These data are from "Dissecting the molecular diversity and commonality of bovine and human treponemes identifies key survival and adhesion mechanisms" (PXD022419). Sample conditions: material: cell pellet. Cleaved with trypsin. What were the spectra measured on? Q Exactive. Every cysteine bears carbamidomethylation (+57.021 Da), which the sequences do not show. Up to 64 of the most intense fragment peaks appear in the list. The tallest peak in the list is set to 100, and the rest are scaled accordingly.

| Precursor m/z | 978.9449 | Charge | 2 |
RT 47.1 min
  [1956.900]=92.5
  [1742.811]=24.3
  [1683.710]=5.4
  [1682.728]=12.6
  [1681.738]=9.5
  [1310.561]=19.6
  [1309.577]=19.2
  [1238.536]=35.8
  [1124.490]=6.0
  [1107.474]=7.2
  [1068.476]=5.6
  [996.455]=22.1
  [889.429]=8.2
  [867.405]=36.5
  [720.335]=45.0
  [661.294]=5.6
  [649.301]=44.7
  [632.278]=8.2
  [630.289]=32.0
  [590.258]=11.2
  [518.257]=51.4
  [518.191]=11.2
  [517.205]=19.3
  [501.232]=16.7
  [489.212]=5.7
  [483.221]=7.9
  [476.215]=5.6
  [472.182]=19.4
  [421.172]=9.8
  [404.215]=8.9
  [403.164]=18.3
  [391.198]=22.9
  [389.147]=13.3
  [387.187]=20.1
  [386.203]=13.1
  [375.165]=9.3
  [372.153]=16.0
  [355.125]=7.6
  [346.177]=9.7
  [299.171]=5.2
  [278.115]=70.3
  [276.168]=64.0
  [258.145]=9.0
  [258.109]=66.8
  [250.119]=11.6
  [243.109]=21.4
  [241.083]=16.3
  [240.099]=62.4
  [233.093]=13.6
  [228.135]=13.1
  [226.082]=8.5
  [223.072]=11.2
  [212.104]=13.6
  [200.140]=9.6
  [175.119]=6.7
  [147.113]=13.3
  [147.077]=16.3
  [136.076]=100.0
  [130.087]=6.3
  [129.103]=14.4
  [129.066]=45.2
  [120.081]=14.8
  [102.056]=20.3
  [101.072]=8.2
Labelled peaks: {"147.113": "y1", "404.215": "y3", "518.257": "y4", "649.301": "y5", "720.335": "y6", "867.405": "y7", "996.455": "y8", "1124.490": "y9", "1238.536": "y10", "1309.577": "y11", "258.109": "b2", "421.172": "b3", "1681.738": "b14", "129.103": "y1-H2O", "130.087": "y1-NH3", "258.145": "y2-H2O", "386.203": "y3-H2O", "387.187": "y3-NH3", "501.232": "y4-NH3", "632.278": "y5-NH3", "1107.474": "y9-NH3", "1682.728": "y14-NH3", "240.099": "b2-H2O", "241.083": "b2-NH3", "403.164": "b3-H2O", "517.205": "b4-H2O", "518.191": "b4-NH3", "630.289": "b5-H2O", "102.056": "a1", "200.140": "internal NL-CO", "228.135": "internal NL", "243.109": "internal NQ", "250.119": "internal YN-CO", "278.115": "internal YN", "299.171": "internal NLA", "372.153": "internal NQE", "391.198": "internal YNL", "476.215": "internal QEFA", "101.072": "imm Q", "120.081": "imm F", "136.076": "imm Y"}
Hits:
1. EQYNLANQEFAMNQEK: almost certain, 99%
PTMs: none
Formula: C83H125N23O30S
Precursor error: +3.5 ppm
Explained intensity: 69%
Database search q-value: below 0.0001
Measured neutral mass: 1955.875 Da